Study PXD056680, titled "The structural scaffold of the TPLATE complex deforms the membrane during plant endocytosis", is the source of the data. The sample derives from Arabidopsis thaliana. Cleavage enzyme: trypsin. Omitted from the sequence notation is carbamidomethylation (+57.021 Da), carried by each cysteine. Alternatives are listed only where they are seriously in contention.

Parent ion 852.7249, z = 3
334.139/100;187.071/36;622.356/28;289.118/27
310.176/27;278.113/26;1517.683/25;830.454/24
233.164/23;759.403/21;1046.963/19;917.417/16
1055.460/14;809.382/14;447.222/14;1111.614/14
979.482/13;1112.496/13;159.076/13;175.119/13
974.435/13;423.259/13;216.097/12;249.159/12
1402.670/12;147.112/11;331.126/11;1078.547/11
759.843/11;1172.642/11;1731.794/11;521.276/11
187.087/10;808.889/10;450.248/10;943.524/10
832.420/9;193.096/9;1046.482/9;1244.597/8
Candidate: DAFIYNTDVDDDNDIAHAQIYK
ID confidence: 99%
Other possibilities: none in contention
Modifications: none
Precursor error: +3.0 ppm
Intensity explained: 67%
Bonds covered: 14 of 21
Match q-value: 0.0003
Observed mass: 2555.153 Da
Order not shown by the fragments: D1-A2, Y5-T7, D11-D14, A18-Q19
Assignments: 147.112 -> y1 +K | 310.176 -> y2 +Y | 423.259 -> y3 +I | 622.356 -> y5 +AQ | 759.403 -> y6 +H | 830.454 -> y7 +A | 943.524 -> y8 +I | 1402.670 -> y12 | 1517.683 -> y13 +D | 808.889 -> y14^2 +V | 1731.794 -> y15 +D | 1055.460 -> y18^2 +YNT | 187.071 -> b2 +DA | 334.139 -> b3 +F | 447.222 -> b4 +I | 521.276 -> y9-17^2 | 1046.482 -> y18-18^2 | 1046.963 -> y18-17^2 | 159.076 -> a2 | 216.097 -> NT internal | 278.113 -> YN internal | 331.126 -> NTD internal | 450.248 -> HAQI internal